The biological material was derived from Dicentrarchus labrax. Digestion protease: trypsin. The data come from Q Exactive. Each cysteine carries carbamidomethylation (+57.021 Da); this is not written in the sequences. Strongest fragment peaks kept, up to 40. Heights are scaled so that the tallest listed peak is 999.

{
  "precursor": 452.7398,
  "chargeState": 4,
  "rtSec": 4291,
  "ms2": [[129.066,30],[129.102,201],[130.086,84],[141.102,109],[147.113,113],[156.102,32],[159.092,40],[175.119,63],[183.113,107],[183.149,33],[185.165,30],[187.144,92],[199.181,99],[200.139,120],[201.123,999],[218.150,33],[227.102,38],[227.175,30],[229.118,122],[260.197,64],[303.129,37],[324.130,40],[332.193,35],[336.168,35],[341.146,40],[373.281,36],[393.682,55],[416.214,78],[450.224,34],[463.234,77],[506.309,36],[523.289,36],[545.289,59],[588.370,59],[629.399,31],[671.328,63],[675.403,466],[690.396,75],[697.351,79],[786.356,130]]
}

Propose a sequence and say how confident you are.
DLKPENVLLDAHMNAK
Est. probability: 99%

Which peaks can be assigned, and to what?
y1-H2O = 129.102 | y1-NH3 = 130.086 | y1 = 147.113 | int(LL-CO) = 199.181 | y2-H2O = 200.139 | a2 = 201.123 | y2 = 218.150 | int(PE) = 227.102 | int(LL) = 227.175 | b2 = 229.118 | int(DAH) = 324.130 | y3 = 332.193 | y6(2+) = 336.168 | int(PEN) = 341.146 | y7(2+) = 393.682 | y8(2+) = 450.224 | y4 = 463.234 | y6 = 671.328 | b6 = 697.351 | y7 = 786.356

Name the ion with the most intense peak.
Assignment for m/z 201.123: a2, i.e. the first 2 residues (DL), charge 1+, minus CO.

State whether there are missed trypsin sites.
No missed cleavages.